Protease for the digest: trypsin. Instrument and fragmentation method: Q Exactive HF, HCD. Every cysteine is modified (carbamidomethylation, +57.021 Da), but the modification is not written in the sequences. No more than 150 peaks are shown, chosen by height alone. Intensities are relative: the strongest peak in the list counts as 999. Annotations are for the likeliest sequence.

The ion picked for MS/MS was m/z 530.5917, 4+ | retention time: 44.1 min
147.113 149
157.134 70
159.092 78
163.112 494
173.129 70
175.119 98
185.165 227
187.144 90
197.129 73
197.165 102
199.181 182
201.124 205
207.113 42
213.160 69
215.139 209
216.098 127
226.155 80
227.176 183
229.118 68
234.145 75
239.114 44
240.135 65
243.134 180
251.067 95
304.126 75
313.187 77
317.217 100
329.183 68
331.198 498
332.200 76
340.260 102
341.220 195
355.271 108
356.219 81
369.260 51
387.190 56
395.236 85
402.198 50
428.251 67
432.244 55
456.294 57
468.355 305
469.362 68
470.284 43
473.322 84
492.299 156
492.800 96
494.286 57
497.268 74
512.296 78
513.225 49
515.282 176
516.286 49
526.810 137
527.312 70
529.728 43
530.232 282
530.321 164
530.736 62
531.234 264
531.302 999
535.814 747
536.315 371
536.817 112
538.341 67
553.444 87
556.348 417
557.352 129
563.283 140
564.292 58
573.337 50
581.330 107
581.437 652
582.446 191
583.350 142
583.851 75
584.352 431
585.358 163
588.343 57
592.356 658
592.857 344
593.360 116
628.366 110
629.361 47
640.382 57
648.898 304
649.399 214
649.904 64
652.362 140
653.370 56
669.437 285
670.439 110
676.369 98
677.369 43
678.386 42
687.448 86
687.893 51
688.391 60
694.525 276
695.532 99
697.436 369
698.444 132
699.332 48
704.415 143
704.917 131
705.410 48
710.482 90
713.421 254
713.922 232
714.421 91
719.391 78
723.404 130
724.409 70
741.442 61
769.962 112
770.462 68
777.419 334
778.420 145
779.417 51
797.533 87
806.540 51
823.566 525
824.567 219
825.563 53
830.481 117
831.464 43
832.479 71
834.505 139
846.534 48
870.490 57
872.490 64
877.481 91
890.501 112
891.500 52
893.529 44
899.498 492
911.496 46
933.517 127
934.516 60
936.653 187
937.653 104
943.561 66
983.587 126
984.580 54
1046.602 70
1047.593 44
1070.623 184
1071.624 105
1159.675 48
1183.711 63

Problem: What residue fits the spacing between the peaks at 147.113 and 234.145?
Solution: With a residue mass of 87.032, serine (S) matches the gap of 87.032.

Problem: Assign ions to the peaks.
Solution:
| m/z | ion |
|---|---|
| 147.113 | y1 |
| 173.129 | int LS-CO |
| 199.181 | int LI-CO |
| 201.124 | int LS |
| 215.139 | int LE-CO |
| 226.155 | int PK |
| 227.176 | int LI |
| 234.145 | y2 |
| 243.134 | int LE |
| 313.187 | y3-H2O |
| 331.198 | y3 |
| 332.200 | y3 13C |
| 340.260 | int LIL |
| 355.271 | b3 |
| 356.219 | int LLE |
| 387.190 | int LSGE |
| 402.198 | int SGEK |
| 428.251 | int GEKL |
| 468.355 | b4 |
| 469.362 | b4 13C |
| 492.299 | y9++ |
| 492.800 | y9++ 13C |
| 526.810 | y10-H2O++ |
| 527.312 | y10-H2O++ 13C |
| 535.814 | y10++ |
| 536.315 | y10++ 13C |
| 536.817 | y10++ 13C2 |
| 538.341 | y5-H2O |
| 553.444 | a5 |
| 556.348 | y5 |
| 557.352 | y5 13C |
| 581.437 | b5 |
| 583.350 | y11-H2O++ |
| 583.851 | y11-H2O++ 13C |
| 592.356 | y11++ |
| 592.857 | y11++ 13C |
| 593.360 | y11++ 13C2 |
| 640.382 | y12-NH3++ |
| 648.898 | y12++ |
| 649.399 | y12++ 13C |
| 649.904 | y12++ 13C2 |
| 669.437 | y6 |
| 670.439 | y6 13C |
| 694.525 | b6 |
| 695.532 | b6 13C |
| 704.415 | y13-H2O++ |
| 704.917 | y13-H2O++ 13C |
| 713.421 | y13++ |
| 713.922 | y13++ 13C |
| 714.421 | y13++ 13C2 |
| 769.962 | y14++ |
| 770.462 | y14++ 13C |
| 797.533 | y7 |
| 806.540 | b7-NH3 |
| 823.566 | b7 |
| 824.567 | b7 13C |
| 936.653 | b8 |
| 937.653 | b8 13C |
| 983.587 | y9 |
| 1070.623 | y10 |
| 1071.624 | y10 13C |
| 1183.711 | y11 |

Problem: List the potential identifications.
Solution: KLILLLEILSGEKLPKPSK - 99%

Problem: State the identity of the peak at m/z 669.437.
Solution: The ion at m/z 669.437 is y6, corresponding to the last 6 residues (LPKPSK), charge 1+.

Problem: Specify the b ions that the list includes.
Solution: b3, b4, b5, b6, b7 and b8.

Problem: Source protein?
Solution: Spectrin beta chain (pdam_00022327, A0A3M6TEK8, Pocillopora damicornis), residues 121 to 139; it is shared, with other genes numbering 1.